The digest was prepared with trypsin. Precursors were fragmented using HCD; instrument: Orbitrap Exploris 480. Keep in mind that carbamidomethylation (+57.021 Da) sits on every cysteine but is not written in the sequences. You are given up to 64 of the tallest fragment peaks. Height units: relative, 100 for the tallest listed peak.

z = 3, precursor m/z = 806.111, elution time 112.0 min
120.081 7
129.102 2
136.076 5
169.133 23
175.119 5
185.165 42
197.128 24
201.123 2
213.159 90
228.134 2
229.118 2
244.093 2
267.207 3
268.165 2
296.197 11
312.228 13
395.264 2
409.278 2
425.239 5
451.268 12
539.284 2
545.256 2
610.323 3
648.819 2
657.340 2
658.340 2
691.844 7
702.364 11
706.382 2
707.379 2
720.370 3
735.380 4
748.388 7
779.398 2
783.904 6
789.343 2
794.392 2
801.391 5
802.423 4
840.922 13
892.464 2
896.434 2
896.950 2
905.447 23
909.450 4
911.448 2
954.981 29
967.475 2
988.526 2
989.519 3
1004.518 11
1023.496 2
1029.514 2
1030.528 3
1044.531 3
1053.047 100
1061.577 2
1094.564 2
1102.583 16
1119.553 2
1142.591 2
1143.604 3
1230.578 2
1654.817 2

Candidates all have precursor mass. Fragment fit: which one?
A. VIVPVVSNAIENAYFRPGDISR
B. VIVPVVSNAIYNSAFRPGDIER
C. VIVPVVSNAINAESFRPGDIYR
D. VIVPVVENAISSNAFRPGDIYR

D, VIVPVVENAISSNAFRPGDIYR.

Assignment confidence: 90%
Fragment annotation:
* 120.081 = imm F
* 136.076 = imm Y
* 169.133 = int(VP-28)
* 175.119 = y(1)
* 185.165 = a(2)
* 197.128 = int(VP)
* 201.123 = int(IS)
* 213.159 = b(2)
* 229.118 = int(VE)
* 244.093 = int(EN)
* 296.197 = int(VPV)
* 312.228 = b(3)
* 395.264 = int(VPVV)
* 409.278 = b(4)
* 425.239 = int(PVVE)
* 451.268 = y(3)
* 539.284 = y(9)-17^2
* 610.323 = int(PVVENA)
* 691.844 = y(12)^2
* 702.364 = y(6)-18
* 720.370 = y(6)
* 748.388 = y(13)^2
* 783.904 = y(14)^2
* 840.922 = y(15)^2
* 896.434 = y(16)-18^2
* 905.447 = y(16)^2
* 954.981 = y(17)^2
* 1004.518 = y(18)^2
* 1044.531 = y(19)-17^2
* 1053.047 = y(19)^2
* 1094.564 = y(9)
* 1102.583 = y(20)^2